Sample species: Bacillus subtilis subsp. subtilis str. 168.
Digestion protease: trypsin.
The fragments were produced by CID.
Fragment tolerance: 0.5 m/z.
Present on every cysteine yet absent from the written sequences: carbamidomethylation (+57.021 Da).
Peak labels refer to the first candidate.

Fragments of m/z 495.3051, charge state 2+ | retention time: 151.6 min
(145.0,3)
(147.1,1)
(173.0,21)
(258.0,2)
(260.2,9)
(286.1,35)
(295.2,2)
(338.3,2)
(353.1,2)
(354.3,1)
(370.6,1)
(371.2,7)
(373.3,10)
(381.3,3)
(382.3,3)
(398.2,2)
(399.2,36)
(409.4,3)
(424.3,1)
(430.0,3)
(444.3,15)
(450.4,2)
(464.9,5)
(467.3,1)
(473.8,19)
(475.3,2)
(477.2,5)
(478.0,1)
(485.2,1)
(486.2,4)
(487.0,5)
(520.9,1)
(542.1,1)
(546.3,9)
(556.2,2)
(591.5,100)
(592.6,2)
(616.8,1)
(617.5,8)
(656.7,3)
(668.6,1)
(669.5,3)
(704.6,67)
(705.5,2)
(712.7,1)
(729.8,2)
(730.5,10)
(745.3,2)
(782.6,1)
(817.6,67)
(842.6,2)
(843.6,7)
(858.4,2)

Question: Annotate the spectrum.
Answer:
ion	m/z
y2 +LK	260.2
y3 +I	373.3
y4 +A	444.3
y5 +F	591.5
y6 +I	704.6
y7 +L	817.6
y7^2	409.4
b1 +[Carbamyl]-E	173.0
b2 +L	286.1
b3 +I	399.2
b4 +F	546.3
b5 +A	617.5
b6 +I	730.5
b7 +L	843.6
b3-H2O	381.3
b3-NH3	382.3
a1	145.0
a2	258.0
a3	371.2
y5 iso1	592.6
y6 iso1	705.5

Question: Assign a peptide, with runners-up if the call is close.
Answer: [Carbamyl]-ELIFAILK, 0.90